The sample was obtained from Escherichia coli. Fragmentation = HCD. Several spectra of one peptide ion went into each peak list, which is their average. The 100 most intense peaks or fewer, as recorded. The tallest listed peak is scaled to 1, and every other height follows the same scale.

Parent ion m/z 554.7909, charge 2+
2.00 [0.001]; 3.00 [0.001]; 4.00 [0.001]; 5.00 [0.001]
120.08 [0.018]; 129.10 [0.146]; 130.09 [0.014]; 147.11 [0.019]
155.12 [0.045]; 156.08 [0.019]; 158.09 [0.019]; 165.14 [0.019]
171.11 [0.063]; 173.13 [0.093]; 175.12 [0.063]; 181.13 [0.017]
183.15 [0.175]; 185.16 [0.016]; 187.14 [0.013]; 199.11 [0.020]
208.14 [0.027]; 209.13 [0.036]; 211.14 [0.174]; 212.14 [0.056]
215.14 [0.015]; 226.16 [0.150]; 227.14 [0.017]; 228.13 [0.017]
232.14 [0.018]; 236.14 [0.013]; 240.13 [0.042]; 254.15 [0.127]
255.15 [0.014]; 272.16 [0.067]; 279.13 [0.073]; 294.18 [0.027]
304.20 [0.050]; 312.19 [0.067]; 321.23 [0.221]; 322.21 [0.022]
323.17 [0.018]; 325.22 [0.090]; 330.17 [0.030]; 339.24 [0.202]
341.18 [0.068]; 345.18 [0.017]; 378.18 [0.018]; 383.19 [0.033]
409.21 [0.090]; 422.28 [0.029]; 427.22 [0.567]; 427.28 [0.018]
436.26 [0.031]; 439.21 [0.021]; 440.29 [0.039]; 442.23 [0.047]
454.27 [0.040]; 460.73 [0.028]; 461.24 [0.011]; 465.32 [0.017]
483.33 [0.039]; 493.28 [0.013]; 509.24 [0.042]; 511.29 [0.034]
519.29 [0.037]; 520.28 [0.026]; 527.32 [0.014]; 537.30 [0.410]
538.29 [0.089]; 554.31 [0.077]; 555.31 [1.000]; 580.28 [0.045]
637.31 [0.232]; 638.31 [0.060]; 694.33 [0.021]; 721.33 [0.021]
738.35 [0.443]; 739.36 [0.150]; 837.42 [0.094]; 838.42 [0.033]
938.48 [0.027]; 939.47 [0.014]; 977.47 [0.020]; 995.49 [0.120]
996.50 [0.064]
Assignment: IGTVTGANYGR (confidence 99%)
Modified residues: none
Molecular formula: C47H77N15O16
Monoisotopic mass: 1107.5673 Da
Matched intensity: 28%
Residues the ladder does not order: N8-Y9
What each peak is: 158.09 y1-NH3, 171.11 b2, 175.12 y1, 232.14 y2, 254.15 b3-H2O, 255.15 b3-H2O 13C, 272.16 b3, 378.18 y3-NH3, 454.27 b5-H2O, 460.73 y9-H2O²⁺, 461.24 y9-H2O²⁺ 13C, 509.24 y4, 511.29 b6-H2O, 580.28 y5, 637.31 y6, 638.31 y6 13C, 721.33 y7-NH3, 738.35 y7, 739.36 y7 13C, 837.42 y8, 838.42 y8 13C, 938.48 y9, 939.47 y9 13C, 995.49 y10, 996.50 y10 13C